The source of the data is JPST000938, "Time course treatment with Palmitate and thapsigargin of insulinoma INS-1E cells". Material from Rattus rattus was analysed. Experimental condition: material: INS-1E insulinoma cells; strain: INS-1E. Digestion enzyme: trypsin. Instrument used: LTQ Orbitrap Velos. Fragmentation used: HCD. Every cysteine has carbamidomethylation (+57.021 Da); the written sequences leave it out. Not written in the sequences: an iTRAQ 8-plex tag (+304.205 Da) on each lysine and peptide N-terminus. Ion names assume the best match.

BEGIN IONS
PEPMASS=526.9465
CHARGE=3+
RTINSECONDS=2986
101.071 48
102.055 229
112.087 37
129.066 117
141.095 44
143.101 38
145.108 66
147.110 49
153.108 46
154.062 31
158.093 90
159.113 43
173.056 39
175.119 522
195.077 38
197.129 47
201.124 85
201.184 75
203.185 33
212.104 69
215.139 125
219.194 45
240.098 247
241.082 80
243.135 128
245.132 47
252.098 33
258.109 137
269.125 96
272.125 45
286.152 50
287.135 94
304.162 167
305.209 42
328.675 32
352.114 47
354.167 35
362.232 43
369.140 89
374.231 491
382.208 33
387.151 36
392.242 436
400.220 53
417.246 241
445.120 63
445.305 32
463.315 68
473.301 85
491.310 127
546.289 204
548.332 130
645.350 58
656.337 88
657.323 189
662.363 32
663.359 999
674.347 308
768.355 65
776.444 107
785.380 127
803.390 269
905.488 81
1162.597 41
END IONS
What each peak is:
imm(Q): 101.07
imm(E): 102.06
imm(R-NH3): 112.09
y1-NH3+: 158.09
int(GD): 173.06
y1+: 175.12
int(IE-CO): 215.14
int(EQ-H2O): 240.10
int(IE): 243.14
int(EQ): 258.11
int(VGD): 272.13
y2-H2O+: 286.15
y2-NH3+: 287.14
y2+: 304.16
cleaved tag: 305.21
y5-H2O++: 328.68
int(EQE-H2O): 369.14
int(EQE): 387.15
b1+: 392.24
y3-NH3+: 400.22
y3+: 417.25
a2+: 463.32
b2-H2O+: 473.30
b2+: 491.31
y4+: 546.29
b3+: 548.33
b4-H2O+: 645.35
y5-H2O+: 656.34
y5-NH3+: 657.32
b4+: 663.36
y5+: 674.35
b5+: 776.44
y6-H2O+: 785.38
y6+: 803.39
b6+: 905.49
b8+: 1162.60
Putative peptide: SVGDIEQELER
Certainty: 99%
Other candidates: none
Molecular formula: C59[13C]7H111N18[15N]O25 | Matched intensity: 75% | Measured neutral mass: 1577.818 Da | Residues the ladder does not order: none